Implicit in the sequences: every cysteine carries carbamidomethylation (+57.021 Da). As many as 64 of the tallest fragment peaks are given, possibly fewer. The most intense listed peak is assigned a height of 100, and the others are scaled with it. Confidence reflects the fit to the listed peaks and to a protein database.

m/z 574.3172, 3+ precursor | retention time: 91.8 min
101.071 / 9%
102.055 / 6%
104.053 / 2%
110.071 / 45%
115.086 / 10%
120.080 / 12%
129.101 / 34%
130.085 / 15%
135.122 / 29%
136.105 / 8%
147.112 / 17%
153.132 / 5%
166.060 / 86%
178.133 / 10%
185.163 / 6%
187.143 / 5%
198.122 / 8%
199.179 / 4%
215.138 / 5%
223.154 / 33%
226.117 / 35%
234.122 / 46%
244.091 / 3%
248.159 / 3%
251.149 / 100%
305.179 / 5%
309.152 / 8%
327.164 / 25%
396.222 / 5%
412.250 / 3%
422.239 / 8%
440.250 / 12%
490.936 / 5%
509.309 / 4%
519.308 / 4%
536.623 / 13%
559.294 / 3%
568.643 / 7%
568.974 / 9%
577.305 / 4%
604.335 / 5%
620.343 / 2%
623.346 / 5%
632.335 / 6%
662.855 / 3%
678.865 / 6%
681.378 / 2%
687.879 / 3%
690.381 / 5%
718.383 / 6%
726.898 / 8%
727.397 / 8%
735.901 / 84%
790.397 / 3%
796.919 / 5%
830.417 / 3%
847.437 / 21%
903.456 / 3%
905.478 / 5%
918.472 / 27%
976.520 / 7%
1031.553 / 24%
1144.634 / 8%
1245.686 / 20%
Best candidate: IHPQTIIAGWREATK
Estimated confidence: high
Modifications: none
Formula: C78H125N23O21
Error: -7.1 ppm
Bonds covered: 10 of 14
Protein: T-complex protein 1 subunit beta (CCT2, P78371)
Residues: 121-135
Taxon: Homo sapiens
Measured neutral mass: 1719.930 Da
Peak identities:
101.071 / 9% "imm(Q)"
102.055 / 6% "imm(E)"
104.053 / 2% "none"
110.071 / 45% "imm(H)"
115.086 / 10% "none"
120.080 / 12% "none"
129.101 / 34% "y1-H2O"
130.085 / 15% "y1-NH3"
135.122 / 29% "none"
136.105 / 8% "none"
147.112 / 17% "y1"
153.132 / 5% "none"
166.060 / 86% "none"
178.133 / 10% "none"
185.163 / 6% "none"
187.143 / 5% "internal-TI-CO"
198.122 / 8% "internal-PQ-CO"
199.179 / 4% "none"
215.138 / 5% "internal-TI"
223.154 / 33% "a2"
226.117 / 35% "internal-PQ"
234.122 / 46% "none"
244.091 / 3% "none"
248.159 / 3% "y2"
251.149 / 100% "b2"
305.179 / 5% "none"
309.152 / 8% "internal-PQT-H2O"
327.164 / 25% "internal-PQT"
396.222 / 5% "none"
412.250 / 3% "none"
422.239 / 8% "none"
440.250 / 12% "internal-PQTI"
490.936 / 5% "y13^3+"
509.309 / 4% "none"
519.308 / 4% "none"
536.623 / 13% "y14^3+"
559.294 / 3% "b5-H2O"
568.643 / 7% "precursor-NH3^3+"
568.974 / 9% "precursor-NH3^3+ 13C"
577.305 / 4% "b5"
604.335 / 5% "y5"
620.343 / 2% "none"
623.346 / 5% "y11^2+"
632.335 / 6% "none"
662.855 / 3% "none"
678.865 / 6% "y12-NH3^2+"
681.378 / 2% "none"
687.879 / 3% "none"
690.381 / 5% "b6"
718.383 / 6% "none"
726.898 / 8% "y13-H2O^2+"
727.397 / 8% "y13-H2O^2+ 13C"
735.901 / 84% "y13^2+"
790.397 / 3% "none"
796.919 / 5% "none"
830.417 / 3% "y7-NH3"
847.437 / 21% "y7"
903.456 / 3% "none"
905.478 / 5% "none"
918.472 / 27% "y8"
976.520 / 7% "none"
1031.553 / 24% "y9"
1144.634 / 8% "y10"
1245.686 / 20% "y11"

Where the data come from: The sample was taken from Homo sapiens. The digest was prepared with trypsin. Fragmentation by HCD.